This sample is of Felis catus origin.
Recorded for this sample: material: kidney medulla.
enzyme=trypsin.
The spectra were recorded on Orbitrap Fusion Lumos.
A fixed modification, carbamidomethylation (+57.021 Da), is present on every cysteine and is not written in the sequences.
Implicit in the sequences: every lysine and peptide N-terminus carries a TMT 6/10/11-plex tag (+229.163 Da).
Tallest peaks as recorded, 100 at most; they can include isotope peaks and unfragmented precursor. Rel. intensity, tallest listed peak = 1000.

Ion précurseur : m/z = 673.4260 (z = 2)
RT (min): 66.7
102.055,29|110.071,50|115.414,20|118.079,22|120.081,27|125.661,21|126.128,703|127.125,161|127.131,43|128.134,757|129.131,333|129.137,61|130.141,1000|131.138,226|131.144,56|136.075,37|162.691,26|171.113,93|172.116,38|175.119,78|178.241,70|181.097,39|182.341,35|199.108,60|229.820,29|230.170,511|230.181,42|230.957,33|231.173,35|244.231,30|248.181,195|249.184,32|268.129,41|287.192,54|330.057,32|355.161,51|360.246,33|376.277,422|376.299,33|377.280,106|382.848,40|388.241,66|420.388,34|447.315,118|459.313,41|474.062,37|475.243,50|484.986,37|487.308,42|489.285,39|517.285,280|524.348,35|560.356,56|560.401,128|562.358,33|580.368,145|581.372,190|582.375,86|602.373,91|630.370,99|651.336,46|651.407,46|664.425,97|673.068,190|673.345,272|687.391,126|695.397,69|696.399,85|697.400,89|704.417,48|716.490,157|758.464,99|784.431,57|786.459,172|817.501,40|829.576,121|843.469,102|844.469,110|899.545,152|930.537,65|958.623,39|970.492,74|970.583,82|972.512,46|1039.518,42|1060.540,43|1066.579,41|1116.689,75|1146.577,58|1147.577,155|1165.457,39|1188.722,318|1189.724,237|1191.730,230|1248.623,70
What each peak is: 102.055 is E immonium, 126.128 is reporter ion, 127.125 is reporter ion, 127.131 is reporter ion, 128.134 is reporter ion, 129.131 is reporter ion, 129.137 is reporter ion, 130.141 is reporter ion, 131.138 is reporter ion, 131.144 is reporter ion, 230.170 is tag ion, 231.173 is tag ion iso1, 287.192 is b1, 360.246 is a2, 376.277 is y1, 377.280 is y1 iso1, 388.241 is b2, 447.315 is y2, 489.285 is a3, 517.285 is b3, 560.401 is y3, 602.373 is a4, 630.370 is b4, 664.425 is prec-H2O²⁺, 687.391 is b5, 716.490 is y5, 758.464 is a6, 786.459 is b6, 829.576 is y6, 899.545 is b7, 958.623 is y7, 970.583 is b8
Sequence: GTEIGVLAK (confidence 99%)
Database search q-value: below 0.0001